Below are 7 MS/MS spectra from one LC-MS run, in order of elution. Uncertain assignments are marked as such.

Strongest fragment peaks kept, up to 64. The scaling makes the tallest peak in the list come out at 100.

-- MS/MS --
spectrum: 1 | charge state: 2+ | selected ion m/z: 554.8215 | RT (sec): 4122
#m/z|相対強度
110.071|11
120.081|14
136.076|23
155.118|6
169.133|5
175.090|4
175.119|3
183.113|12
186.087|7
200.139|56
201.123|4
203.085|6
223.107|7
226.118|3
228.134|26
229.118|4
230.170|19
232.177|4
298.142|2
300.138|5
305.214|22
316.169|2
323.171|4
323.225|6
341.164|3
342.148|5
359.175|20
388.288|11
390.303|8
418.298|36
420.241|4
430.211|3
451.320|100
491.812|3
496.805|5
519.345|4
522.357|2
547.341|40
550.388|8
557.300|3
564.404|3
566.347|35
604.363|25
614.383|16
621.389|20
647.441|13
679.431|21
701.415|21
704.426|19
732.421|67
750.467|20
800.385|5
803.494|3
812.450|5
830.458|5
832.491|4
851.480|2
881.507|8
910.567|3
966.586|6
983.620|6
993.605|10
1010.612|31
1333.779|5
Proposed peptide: NLMALDK[TMTpro] 0.98
Modifications: a TMTpro tag on K7; Matched intensity: 37%; Source protein: Myoferlin (Myof, Q69ZN7); Organism: Mus musculus; Precursor neutral mass: 1107.628 Da
Peak annotations:
y1+: 451.320
a2+: 200.139
y2+: 566.347
b2+: 228.134
cleaved tag: 305.214
y3+: 679.431
y4+: 750.467
b3+: 359.175
y5+: 881.507
b3-NH3+: 342.148
b4+: 430.211
b3-H2O+: 341.164
internal-LMA: 316.169

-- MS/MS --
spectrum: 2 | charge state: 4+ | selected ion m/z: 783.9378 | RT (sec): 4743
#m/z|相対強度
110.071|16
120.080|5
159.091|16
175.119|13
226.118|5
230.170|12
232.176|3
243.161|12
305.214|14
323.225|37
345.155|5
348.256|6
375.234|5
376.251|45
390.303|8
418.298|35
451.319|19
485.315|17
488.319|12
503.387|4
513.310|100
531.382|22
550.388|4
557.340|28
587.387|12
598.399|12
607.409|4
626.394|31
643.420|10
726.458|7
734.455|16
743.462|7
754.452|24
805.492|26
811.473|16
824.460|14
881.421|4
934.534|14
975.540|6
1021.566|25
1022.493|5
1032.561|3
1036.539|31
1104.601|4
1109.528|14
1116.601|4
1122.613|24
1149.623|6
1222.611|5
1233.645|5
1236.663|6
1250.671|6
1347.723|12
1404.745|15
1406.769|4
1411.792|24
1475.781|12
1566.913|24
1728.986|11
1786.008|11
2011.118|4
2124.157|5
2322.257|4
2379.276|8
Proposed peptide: [TMTpro]-FRAHLQGPTGTSVAGPQTSEAFVITVR as its M+1 isotope 0.90
Modifications: a TMTpro tag on the N-terminus; Matched intensity: 26%; Source protein: Chondroitin sulfate proteoglycan 4 (Cspg4, Q8VHY0); Organism: Mus musculus; Precursor neutral mass: 3131.722 Da (M+1 peak)
Peak annotations:
y7+: 805.492
y9+: 1021.566
y10+: 1122.613
imm(H): 110.071
y6+: 734.455
y13+: 1404.745
y8+: 934.534
cleaved tag: 305.214
y1+: 175.119
y5+: 587.387
y12+: 1347.723
y14+: 1475.781
y4+: 488.319
y11+: 1250.671
y11-NH3+: 1233.645
y3+: 375.234
imm(F): 120.080
internal-AGP: 226.118
y10-H2O+: 1104.601

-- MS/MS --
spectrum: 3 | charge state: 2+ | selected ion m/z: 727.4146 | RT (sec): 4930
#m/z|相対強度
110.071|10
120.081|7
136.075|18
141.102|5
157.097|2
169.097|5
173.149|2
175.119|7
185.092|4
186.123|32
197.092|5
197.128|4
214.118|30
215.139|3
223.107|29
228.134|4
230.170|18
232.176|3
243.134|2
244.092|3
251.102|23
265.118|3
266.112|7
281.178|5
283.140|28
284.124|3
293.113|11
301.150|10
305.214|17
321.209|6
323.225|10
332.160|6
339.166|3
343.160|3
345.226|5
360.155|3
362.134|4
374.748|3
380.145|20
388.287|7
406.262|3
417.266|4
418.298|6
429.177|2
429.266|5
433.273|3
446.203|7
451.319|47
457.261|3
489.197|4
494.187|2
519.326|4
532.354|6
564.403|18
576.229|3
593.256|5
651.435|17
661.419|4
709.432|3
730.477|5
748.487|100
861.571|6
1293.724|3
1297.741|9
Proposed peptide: NVSYEIPSLK[TMTpro] 0.99
Modifications: a TMTpro tag on K10; Matched intensity: 71%; Source protein: CDK5 regulatory subunit-associated protein 3 (Cdk5rap3, Q99LM2); Organism: Mus musculus; Precursor neutral mass: 1452.815 Da
Peak annotations:
y4+: 748.487
y1+: 451.319
a2+: 186.123
b2+: 214.118
internal-SY-CO: 223.107
b3-H2O+: 283.140
internal-SY: 251.102
internal-SYE: 380.145
imm(Y): 136.075
y2+: 564.403
cleaved tag: 305.214
y3+: 651.435
internal-YE: 293.113
b3+: 301.150
b4-H2O+: 446.203
y5+: 861.571
y4-H2O+: 730.477
b5+: 593.256
b2-NH3+: 197.092
internal-PS: 185.092
internal-SYE-H2O: 362.134
internal-YE-CO: 265.118
b3-NH3+: 284.124
internal-EI-CO: 215.139
b5-NH3+: 576.229
internal-PS-CO: 157.097
internal-EI: 243.134

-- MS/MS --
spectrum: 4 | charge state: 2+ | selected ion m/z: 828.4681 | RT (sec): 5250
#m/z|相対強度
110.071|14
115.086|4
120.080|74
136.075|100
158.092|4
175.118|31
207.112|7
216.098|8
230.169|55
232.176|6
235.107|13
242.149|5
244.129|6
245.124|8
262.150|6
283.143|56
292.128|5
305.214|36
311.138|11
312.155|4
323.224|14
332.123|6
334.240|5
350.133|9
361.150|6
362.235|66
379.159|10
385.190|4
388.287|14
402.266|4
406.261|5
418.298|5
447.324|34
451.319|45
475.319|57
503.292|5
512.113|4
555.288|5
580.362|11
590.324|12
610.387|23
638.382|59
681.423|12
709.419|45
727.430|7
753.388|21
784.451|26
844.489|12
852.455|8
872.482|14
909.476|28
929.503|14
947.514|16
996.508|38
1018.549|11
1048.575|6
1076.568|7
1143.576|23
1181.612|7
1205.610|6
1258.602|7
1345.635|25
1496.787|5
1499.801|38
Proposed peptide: [TMTpro]-GIYAYGFEK[TMTpro] 0.99
Modifications: a TMTpro tag on the N-terminus and a TMTpro tag on K9; Matched intensity: 58%; Precursor neutral mass: 1654.922 Da
Peak annotations:
imm(Y): 136.075
imm(F): 120.080
b1+: 362.235
b3+: 638.382
b2+: 475.319
y1+: 451.319
b4+: 709.419
cleaved tag: 305.214
a2+: 447.324
y4+: 784.451
a3+: 610.387
y5+: 947.514
b5+: 872.482
b6+: 929.503
internal-YA: 235.107
a4+: 681.423
a5+: 844.489
y2+: 580.362
y6+: 1018.549
y3+: 727.430
b7+: 1076.568
y7+: 1181.612
internal-YA-CO: 207.112
b8+: 1205.610
a7+: 1048.575
a1+: 334.240
internal-AYG: 292.128

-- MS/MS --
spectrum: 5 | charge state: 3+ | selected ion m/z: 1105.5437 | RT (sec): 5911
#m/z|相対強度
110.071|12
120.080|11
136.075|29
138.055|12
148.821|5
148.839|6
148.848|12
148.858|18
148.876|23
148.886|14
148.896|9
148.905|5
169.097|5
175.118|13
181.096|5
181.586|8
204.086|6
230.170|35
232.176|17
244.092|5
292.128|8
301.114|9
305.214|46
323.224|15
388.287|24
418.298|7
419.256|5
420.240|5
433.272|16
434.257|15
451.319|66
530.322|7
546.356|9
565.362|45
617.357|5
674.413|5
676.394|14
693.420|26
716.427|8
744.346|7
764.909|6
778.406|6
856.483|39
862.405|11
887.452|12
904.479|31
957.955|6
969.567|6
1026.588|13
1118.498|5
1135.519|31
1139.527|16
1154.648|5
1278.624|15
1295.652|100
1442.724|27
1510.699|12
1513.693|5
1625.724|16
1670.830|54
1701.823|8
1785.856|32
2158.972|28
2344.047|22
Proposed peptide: [TMTpro]-EAQRDYLDFLDDEEDQGIYQNK[TMTpro] as its M+2 isotope 0.99
Modifications: a TMTpro tag on the N-terminus and a TMTpro tag on K22; Matched intensity: 61%; Source protein: DNA replication licensing factor MCM3 (Mcm3, P25206); Organism: Mus musculus; Precursor neutral mass: 3313.609 Da (M+2 peak)
Peak annotations:
b8+: 1295.652
y1+: 451.319
b11+: 1670.830
cleaved tag: 305.214
y2+: 565.362
y4+: 856.483
b12+: 1785.856
b5+: 904.479
imm(Y): 136.075
b15+: 2158.972
b9+: 1442.724
y3+: 693.420
b17+: 2344.047
b8-NH3+: 1278.624
b1+: 434.257
y3-NH3+: 676.394
y6+: 1026.588
b5-NH3+: 887.452
imm(F): 120.080
internal-DQG: 301.114
internal-YQ: 292.128
b10++: 778.406
b13++: 957.955
y5+: 969.567
internal-DQ: 244.092
y7+: 1154.648

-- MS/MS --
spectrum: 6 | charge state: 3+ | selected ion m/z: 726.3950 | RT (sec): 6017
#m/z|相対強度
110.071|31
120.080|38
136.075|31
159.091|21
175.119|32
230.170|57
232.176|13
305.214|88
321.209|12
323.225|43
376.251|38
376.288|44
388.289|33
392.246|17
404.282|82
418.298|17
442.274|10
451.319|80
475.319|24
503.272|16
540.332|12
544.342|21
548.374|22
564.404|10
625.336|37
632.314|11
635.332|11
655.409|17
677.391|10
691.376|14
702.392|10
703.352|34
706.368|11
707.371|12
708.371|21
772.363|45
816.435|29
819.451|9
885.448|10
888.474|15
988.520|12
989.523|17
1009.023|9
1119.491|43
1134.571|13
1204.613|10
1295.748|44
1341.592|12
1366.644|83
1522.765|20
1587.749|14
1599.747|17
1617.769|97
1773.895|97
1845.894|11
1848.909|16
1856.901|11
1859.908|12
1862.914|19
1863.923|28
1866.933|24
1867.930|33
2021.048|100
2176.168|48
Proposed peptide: no peptide assigned
Precursor neutral mass: 2176.163 Da

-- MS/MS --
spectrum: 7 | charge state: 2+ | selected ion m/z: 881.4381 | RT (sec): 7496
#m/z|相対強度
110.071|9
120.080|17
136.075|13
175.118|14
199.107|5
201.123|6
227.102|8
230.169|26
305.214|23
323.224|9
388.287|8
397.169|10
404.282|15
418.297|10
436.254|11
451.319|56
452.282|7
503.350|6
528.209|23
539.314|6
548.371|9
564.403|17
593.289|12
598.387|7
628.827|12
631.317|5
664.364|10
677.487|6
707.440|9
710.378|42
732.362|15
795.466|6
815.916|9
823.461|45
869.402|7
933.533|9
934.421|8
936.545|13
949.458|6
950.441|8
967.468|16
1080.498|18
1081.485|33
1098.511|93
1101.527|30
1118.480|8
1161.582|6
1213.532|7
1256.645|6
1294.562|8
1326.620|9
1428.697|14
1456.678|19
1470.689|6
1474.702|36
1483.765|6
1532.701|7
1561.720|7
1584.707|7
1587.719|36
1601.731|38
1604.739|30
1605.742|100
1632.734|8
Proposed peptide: no confident match
Precursor neutral mass: 1760.862 Da

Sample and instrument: Taxonomy: Mus musculus. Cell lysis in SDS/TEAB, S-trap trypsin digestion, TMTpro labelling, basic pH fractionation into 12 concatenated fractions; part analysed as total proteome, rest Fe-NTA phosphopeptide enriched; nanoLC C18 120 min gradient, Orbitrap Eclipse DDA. The sample: material: chondrocytes; extract: total protein (unenriched); fraction: 01. The digest was prepared with trypsin.